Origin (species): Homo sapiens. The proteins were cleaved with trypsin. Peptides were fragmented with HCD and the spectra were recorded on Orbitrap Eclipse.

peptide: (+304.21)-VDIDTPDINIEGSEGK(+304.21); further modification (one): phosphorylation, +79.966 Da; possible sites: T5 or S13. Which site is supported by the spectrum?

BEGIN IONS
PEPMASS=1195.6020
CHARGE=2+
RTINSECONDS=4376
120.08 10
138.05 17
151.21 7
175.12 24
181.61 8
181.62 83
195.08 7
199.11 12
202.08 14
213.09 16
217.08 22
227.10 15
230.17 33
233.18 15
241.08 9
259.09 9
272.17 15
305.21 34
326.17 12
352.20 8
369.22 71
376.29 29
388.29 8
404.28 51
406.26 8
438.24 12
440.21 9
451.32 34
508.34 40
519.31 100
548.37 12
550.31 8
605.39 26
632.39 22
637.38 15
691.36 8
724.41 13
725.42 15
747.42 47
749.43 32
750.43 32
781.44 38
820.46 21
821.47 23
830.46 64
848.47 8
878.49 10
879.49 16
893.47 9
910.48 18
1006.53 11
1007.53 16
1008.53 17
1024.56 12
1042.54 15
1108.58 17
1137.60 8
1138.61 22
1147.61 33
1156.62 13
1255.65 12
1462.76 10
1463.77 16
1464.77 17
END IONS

There is a fit between y4 at 724.41, y5 at 781.44 and y6 at 910.48 and T5, and none between y4 at 724.41, y5 at 781.44 and y6 at 910.48 and S13. The position is T5, as in (+304.21)-VDIDT(+79.97)PDINIEGSEGK(+304.21).

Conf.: near certain, 99%
Assigned peaks:
305.21  intact tag
326.17  int PDI
376.29  a1
404.28  b1
440.21  int PDIN
451.32  y1
508.34  y2
519.31  b2
632.39  b3
637.38  y3
724.41  y4
747.42  b4
781.44  y5
830.46  b5-H3PO4
910.48  y6
1006.53  y7-NH3
1042.54  b7-H3PO4
1137.60  y8
1462.76  y11
1463.77  y11 13C
1464.77  y11 13C2